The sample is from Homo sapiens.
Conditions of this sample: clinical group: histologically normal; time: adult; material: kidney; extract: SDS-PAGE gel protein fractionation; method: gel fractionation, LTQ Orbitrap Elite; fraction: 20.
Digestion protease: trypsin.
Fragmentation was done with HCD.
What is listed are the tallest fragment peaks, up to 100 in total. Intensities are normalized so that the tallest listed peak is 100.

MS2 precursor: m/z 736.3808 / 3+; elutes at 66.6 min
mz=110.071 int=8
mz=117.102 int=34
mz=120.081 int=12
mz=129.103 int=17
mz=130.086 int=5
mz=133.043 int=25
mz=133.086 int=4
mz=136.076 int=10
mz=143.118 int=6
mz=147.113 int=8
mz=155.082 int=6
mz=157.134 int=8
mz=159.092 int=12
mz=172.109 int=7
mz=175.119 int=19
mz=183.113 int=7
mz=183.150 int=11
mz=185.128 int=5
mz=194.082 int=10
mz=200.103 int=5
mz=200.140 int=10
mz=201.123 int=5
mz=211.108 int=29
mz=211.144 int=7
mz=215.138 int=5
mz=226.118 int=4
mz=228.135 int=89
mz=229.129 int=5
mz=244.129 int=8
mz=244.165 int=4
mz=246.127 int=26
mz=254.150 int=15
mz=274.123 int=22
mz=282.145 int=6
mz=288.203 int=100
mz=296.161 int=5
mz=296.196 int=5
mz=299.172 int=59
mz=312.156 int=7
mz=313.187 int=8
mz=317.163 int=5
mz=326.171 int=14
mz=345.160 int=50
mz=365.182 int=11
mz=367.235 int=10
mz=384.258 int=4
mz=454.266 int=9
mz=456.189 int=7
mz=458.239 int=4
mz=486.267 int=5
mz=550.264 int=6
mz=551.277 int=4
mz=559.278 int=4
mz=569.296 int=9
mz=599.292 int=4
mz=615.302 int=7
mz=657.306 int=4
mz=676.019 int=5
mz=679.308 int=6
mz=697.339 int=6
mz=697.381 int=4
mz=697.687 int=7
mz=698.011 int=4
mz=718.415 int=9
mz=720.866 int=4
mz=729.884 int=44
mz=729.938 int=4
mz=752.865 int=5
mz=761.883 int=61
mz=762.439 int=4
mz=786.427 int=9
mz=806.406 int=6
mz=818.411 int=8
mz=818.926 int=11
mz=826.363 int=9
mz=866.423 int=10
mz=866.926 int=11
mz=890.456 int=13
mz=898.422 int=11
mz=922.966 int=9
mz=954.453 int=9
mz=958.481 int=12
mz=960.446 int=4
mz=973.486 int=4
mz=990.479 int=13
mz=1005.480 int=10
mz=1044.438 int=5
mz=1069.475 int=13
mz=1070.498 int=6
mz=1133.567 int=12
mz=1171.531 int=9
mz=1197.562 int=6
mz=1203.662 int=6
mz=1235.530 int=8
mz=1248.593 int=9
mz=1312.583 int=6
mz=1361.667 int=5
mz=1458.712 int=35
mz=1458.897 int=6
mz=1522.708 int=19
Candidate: VQALC(cam)LPLDKDKFEM(ox)DLR
Assignment confidence: very high
Modifications: carbamidomethylation on C5 and oxidation on M15; Molecular formula: C96H159N25O30S2; Precursor mass error: +3.6 ppm; Protein: Plasmalemma vesicle-associated protein (PLVAP, Q9BX97); Protein positions: 221-238; Taxon: Homo sapiens; Observed mass: 2206.121 Da
Annotated peaks:
288.203 y2
228.135 b2
761.883 y12++
299.172 b3
345.160 int. ALC(cam)
729.884 y12-CH4SO++
211.108 b2-NH3
133.043 immonium C(cam)
175.119 y1
326.171 int. PLD
120.081 immonium F
898.422 y14++
200.140 a2
454.266 int. PLDK
954.453 y7
786.427 y13-CH4SO++
826.363 y6
569.296 int. PLDKD
818.411 y13++
313.187 int. QAL
679.308 y5
550.264 y4
282.145 b3-NH3
486.267 y4-CH4SO
752.865 y12-H2O++
599.292 y9++
458.239 int. ALC(cam)L